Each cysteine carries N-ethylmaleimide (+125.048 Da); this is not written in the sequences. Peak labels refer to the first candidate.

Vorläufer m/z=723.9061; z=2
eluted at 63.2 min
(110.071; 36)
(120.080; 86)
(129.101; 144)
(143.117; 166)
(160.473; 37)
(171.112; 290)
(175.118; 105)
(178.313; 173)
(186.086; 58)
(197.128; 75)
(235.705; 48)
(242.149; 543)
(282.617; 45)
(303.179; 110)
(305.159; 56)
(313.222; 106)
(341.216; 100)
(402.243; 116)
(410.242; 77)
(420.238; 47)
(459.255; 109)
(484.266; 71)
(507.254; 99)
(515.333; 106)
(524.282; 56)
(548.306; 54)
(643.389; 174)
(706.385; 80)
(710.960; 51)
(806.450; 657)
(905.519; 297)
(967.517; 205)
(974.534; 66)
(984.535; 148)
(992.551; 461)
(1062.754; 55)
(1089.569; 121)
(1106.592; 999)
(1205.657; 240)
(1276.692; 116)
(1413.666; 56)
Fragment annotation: 175.12 -> y1, 303.18 -> y2, 402.24 -> y3, 515.33 -> y4, 643.39 -> y5, 806.45 -> y6, 905.52 -> y7, 992.55 -> y8, 1106.59 -> y9, 1205.66 -> y10, 1276.69 -> y11, 171.11 -> b2, 242.15 -> b3, 341.22 -> b4, 974.53 -> y8-H2O, 1089.57 -> y9-NH3, 524.28 -> b6-H2O, 143.12 -> a2, 313.22 -> a4
Sequence: VAAVNSVYQLVQR
Match probability: 99%
Other candidates: -
PTMs: none
Molecular formula: C64H107N19O19
Theoretical neutral mass: 1445.7991 Da
Precursor mass error: -1.0 ppm
Share of listed intensity explained: 73%
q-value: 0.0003
Neutral mass: 1445.798 Da
Order taken from the database: V1-A2

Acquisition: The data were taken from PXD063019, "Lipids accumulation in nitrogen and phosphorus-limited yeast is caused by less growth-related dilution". Species listed for the study: Yarrowia lipolytica and Rhodotorula toruloides. The sample: strain: IFO0880; material: cells; method: label-free data-dependent acquisition, Orbitrap Fusion Lumos. Proteins were proteolysed with trypsin. Which fragmentation method? HCD.